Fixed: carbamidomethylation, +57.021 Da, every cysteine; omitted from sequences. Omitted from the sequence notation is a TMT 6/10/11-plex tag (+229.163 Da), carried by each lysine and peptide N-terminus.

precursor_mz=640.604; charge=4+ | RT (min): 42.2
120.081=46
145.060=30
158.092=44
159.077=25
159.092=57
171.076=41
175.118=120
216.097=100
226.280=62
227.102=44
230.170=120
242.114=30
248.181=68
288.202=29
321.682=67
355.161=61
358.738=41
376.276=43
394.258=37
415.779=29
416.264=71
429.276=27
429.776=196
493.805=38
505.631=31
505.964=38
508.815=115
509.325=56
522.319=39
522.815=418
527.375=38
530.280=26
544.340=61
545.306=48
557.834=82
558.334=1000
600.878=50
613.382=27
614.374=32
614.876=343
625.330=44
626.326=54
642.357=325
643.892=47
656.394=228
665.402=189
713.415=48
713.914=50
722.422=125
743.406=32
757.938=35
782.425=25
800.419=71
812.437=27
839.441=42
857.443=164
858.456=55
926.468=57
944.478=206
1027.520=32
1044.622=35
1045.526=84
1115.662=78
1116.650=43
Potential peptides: {"KEAAWAITNATSGGTPEQIR": "confident"}
Order taken from the database: K1-E2
Annotation: 145.060 = int(SG), 158.092 = y1-NH3, 159.077 = int(GT), 159.092 = imm W, 175.118 = y1, 216.097 = int(TN), 227.102 = int(PE), 230.170 = whole tag, 288.202 = y2, 321.682 = y5²⁺, 355.161 = int(PEQ), 358.738 = b2²⁺, 394.258 = b3²⁺, 416.264 = y3, 429.776 = b4²⁺, 522.815 = b5²⁺, 545.306 = y4, 558.334 = b6²⁺, 614.876 = b7²⁺, 625.330 = y5-NH3, 642.357 = y5, 656.394 = b8-H2O²⁺, 665.402 = b8²⁺, 713.415 = b9-H2O²⁺, 713.914 = b9-NH3²⁺, 722.422 = b9²⁺, 743.406 = y6, 757.938 = b10²⁺, 800.419 = y7, 839.441 = y8-H2O, 857.443 = y8, 926.468 = y9-H2O, 944.478 = y9, 1027.520 = y10-H2O, 1044.622 = b5, 1045.526 = y10, 1115.662 = b6

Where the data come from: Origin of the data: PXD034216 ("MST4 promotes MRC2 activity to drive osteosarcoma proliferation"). Organism(s): Homo sapiens. Digestion of the proteins employed trypsin. MS2 spectra: HCD, acquired on Orbitrap Fusion.